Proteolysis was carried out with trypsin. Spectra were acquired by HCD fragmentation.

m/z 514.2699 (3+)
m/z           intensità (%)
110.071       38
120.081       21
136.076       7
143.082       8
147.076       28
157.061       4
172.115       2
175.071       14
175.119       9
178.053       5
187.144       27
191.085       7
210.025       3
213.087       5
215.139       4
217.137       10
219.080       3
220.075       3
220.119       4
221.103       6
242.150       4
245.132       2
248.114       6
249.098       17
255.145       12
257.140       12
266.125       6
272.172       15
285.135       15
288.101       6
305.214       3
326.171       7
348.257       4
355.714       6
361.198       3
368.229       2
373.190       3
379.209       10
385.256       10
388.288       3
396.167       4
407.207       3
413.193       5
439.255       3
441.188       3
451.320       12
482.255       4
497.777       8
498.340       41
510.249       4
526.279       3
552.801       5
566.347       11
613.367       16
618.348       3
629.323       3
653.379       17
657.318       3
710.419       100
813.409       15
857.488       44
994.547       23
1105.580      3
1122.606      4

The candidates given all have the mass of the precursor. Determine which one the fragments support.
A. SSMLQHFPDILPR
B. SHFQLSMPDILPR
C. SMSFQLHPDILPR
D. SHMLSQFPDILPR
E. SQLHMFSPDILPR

Selected: A, SSMLQHFPDILPR.

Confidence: near certain
Identified fragments:
* 175.119 = y(1)
* 272.172 = y(2)
* 385.256 = y(3)
* 498.340 = y(4)
* 613.367 = y(5)
* 710.419 = y(6)
* 355.714 = y(6)(2+)
* 857.488 = y(7)
* 994.547 = y(8)
* 497.777 = y(8)(2+)
* 1122.606 = y(9)
* 618.348 = y(10)(2+)
* 175.071 = b(2)
* 255.145 = y(2)-NH3
* 368.229 = y(3)-NH3
* 1105.580 = y(9)-NH3
* 552.801 = y(9)-H2O(2+)
* 157.061 = b(2)-H2O
* 288.101 = b(3)-H2O
* 147.076 = a(2)
* 191.085 = internal SM-CO
* 213.087 = internal PD
* 217.137 = internal ML-CO
* 219.080 = internal SM
* 242.150 = internal LQ
* 245.132 = internal ML
* 257.140 = internal HF-CO
* 266.125 = internal QH
* 285.135 = internal HF
* 326.171 = internal PDI
* 373.190 = internal MLQ
* 379.209 = internal LQH
* 413.193 = internal QHF
* 439.255 = internal PDIL
* 510.249 = internal MLQH
* 526.279 = internal LQHF
* 110.071 = imm H
* 120.081 = imm F